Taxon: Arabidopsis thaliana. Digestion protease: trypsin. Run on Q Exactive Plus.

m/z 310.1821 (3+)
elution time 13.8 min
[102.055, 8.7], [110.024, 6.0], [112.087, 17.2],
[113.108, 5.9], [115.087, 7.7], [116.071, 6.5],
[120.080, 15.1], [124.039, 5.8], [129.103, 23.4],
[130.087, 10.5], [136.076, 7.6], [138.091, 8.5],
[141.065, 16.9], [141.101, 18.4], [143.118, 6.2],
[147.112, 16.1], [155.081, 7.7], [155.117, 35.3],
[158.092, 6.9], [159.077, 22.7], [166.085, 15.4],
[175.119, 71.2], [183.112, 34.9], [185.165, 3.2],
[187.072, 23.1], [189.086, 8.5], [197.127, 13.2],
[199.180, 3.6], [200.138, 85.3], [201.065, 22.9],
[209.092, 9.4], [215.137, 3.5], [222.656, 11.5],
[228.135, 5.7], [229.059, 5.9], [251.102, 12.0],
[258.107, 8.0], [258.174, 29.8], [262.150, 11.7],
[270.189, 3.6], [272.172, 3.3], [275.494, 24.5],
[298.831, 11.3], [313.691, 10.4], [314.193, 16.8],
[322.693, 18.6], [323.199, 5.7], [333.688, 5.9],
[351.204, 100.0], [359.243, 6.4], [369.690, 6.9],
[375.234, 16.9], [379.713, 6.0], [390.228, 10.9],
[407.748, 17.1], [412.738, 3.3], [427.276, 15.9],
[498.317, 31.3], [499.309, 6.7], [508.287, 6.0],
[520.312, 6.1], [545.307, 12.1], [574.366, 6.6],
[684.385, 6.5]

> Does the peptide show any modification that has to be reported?
No.

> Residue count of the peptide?
The peptide is 8 residues long.

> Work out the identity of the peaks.
102.055: E immonium
112.087: R-NH3 immonium
158.092: y1-NH3
159.077: internal GE-CO
175.119: y1
187.072: internal GE
200.138: a2
222.656: y3(2+)
228.135: b2
258.107: internal GEA
258.174: y4(2+)
313.691: y5-H2O(2+)
314.193: y2-NH3
322.693: y5(2+)
351.204: y6(2+)
407.748: y7(2+)
427.276: y3-NH3
498.317: y4-NH3
684.385: y6-NH3

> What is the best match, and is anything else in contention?
NLGEALRR
Certainty: almost certain, 99%

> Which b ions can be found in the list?
b2.

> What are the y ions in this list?
y1, y3, y4, y5, y6 and y7.